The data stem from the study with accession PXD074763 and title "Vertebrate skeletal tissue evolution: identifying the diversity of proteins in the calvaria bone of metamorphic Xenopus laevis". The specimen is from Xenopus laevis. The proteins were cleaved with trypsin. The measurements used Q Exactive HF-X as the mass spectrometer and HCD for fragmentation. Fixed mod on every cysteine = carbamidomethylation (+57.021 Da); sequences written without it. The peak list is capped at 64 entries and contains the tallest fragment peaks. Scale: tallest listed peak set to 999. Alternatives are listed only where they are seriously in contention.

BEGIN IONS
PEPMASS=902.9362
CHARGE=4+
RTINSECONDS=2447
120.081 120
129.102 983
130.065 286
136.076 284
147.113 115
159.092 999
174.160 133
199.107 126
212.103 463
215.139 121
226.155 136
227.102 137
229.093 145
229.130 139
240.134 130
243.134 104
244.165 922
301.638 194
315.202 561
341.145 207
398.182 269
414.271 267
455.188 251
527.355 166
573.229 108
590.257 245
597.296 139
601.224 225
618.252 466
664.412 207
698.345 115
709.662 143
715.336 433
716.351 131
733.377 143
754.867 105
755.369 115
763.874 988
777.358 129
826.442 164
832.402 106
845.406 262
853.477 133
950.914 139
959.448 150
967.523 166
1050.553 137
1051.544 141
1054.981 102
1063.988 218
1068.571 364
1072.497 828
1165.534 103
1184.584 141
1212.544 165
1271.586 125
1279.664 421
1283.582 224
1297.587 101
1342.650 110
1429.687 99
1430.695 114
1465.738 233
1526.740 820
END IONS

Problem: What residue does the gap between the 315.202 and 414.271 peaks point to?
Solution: A difference of 99.069 is observed; it matches valine (V), residue mass 99.068.

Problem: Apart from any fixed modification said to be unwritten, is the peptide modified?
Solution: Negative.

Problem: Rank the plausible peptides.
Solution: LEKPQGSINTPNWPENNYPSGTSCSWHIVAPK
Conf.: confident, 99%

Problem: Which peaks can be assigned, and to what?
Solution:
129.102  y1-H2O
136.076  imm. Y
147.113  y1
159.092  imm. W
199.107  int TP
212.103  int PN
215.139  a2
226.155  y2-H2O
227.102  int PE
229.093  int NN
243.134  b2
244.165  y2
315.202  y3
341.145  int PEN
398.182  int PNW
414.271  y4
455.188  int PENN
527.355  y5
597.296  int PQGSIN
618.252  int PENNY
664.412  y6
733.377  b13²⁺
754.867  y14-H2O²⁺
755.369  y14-H2O²⁺ iso1
763.874  y14²⁺
777.358  y20³⁺
845.406  y15²⁺
853.477  b8
959.448  y17²⁺
967.523  b9
1050.553  b10-H2O
1051.544  b10-NH3
1063.988  y19-NH3²⁺
1068.571  b10
1072.497  y19²⁺
1165.534  y20²⁺
1184.584  y10
1279.664  b12
1342.650  y12
1429.687  y13
1430.695  y13 iso1
1465.738  b13
1526.740  y14

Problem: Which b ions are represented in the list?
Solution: b2, b8, b9, b10, b12 and b13.